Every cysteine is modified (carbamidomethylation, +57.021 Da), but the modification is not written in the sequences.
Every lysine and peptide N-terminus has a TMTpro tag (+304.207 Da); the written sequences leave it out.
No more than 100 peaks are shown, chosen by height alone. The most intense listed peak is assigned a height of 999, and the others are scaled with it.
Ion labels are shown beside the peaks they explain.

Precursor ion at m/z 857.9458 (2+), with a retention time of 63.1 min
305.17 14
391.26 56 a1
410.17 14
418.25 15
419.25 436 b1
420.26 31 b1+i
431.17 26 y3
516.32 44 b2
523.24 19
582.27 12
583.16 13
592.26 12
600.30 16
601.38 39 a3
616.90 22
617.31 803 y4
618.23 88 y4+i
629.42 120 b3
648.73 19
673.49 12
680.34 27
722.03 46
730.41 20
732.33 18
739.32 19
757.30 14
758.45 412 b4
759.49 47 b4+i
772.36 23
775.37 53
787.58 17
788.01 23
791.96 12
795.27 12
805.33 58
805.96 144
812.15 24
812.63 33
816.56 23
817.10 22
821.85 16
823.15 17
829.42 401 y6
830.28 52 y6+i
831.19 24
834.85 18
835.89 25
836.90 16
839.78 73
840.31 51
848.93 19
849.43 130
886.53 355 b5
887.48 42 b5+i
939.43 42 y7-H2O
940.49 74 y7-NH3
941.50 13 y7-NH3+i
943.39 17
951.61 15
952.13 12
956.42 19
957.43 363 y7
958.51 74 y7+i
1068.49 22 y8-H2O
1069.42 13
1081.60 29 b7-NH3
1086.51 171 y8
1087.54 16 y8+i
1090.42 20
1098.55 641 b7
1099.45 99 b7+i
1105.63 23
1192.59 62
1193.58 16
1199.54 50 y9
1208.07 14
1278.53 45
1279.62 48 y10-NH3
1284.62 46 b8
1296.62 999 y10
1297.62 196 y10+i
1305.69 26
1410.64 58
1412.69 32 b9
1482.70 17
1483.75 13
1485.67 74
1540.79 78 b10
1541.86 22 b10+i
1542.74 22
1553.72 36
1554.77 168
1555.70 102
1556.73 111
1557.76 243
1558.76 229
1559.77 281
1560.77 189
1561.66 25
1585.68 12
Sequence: NPLEQPDWQQR 0.99
Modified residues: only the fixed ones; Monoisotopic mass: 1713.8759 Da; Mass error: +0.7 ppm; Cleavages seen: 9 of 10; From protein: Triacylglycerol lipase (KY5_4623c, A0A291QD68); Protein positions: 301-311; Organism: Streptomyces formicae; Observed mass: 1713.877 Da

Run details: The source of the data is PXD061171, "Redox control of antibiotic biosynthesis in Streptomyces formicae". The sample was prepared from Streptomyces formicae. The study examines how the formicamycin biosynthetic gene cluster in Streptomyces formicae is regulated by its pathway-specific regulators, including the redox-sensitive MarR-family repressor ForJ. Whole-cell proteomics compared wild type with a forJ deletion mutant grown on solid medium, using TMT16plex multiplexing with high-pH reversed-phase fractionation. Recorded for this sample: material: whole-cell biomass; medium: SFM agar; time: 5 days growth. Cleaved with trypsin. Instrument: Orbitrap Eclipse (fragmentation by CID). Fragment tolerance: 0.5 m/z.